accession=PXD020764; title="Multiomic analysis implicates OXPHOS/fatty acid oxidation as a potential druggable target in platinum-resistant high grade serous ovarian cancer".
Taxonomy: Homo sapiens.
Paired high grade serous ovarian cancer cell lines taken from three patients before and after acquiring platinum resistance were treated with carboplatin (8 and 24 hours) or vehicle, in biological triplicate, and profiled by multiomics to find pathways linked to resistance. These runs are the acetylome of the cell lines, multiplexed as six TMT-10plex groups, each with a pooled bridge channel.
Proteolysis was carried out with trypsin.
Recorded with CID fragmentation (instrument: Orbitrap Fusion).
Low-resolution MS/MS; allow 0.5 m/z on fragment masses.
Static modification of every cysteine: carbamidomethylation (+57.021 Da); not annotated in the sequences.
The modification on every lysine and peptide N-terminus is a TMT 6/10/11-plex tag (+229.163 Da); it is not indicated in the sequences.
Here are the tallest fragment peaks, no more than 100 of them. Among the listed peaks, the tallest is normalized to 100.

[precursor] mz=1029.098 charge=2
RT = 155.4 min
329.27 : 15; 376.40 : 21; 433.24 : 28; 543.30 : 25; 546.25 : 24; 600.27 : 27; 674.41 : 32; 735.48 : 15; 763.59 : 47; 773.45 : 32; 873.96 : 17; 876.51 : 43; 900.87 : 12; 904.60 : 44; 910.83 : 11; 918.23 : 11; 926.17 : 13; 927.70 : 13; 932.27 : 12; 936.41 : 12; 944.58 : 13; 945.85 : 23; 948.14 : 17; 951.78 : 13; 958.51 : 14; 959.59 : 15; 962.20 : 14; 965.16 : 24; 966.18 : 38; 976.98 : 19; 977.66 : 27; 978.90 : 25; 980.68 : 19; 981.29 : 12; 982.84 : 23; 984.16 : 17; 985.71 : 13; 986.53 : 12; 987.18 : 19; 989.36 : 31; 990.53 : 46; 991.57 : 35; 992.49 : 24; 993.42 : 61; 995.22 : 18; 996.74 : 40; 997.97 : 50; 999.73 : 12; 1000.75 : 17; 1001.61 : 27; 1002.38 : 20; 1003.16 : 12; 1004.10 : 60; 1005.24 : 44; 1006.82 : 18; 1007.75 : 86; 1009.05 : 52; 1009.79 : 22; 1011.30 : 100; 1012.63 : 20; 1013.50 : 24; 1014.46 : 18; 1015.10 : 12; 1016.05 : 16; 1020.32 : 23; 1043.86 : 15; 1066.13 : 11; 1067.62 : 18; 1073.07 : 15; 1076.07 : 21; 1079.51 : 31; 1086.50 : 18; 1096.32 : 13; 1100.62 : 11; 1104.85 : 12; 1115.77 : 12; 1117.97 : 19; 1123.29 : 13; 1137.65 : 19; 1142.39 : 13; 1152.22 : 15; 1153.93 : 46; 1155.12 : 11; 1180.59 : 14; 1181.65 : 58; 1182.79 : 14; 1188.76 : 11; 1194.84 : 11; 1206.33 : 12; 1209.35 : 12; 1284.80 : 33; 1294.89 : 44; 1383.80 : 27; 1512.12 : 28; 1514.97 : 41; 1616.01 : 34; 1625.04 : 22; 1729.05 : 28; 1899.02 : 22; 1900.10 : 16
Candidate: VLTGYLNYMVQLGK
Confidence in the match: confident, 99%
Elemental formula: C90[13C]8H159N19[15N]2O24S
Calculated mass: 2056.1797 Da
Share of listed intensity explained: 34%
Bonds covered: 13 of 13
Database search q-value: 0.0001
Protein match: Endothelin-converting enzyme 1 (ECE1, P42892)
Residues: 277-290
Measured neutral mass: 2056.181 Da
Residues whose order the peaks leave open: none
Peaks accounted for:
* 329.27 = b1
* 376.40 = y1
* 433.24 = y2
* 543.30 = b3
* 546.25 = y3
* 600.27 = b4
* 674.41 = y4
* 735.48 = a5
* 763.59 = b5
* 773.45 = y5
* 876.51 = b6
* 904.60 = y6
* 990.53 = b7
* 991.57 = b7 isotope
* 1020.32 = parent-H2O²⁺
* 1067.62 = y7
* 1153.93 = b8
* 1155.12 = b8 isotope
* 1181.65 = y8
* 1182.79 = y8 isotope
* 1284.80 = b9
* 1294.89 = y9
* 1383.80 = b10
* 1514.97 = y11
* 1616.01 = y12
* 1625.04 = b12
* 1729.05 = y13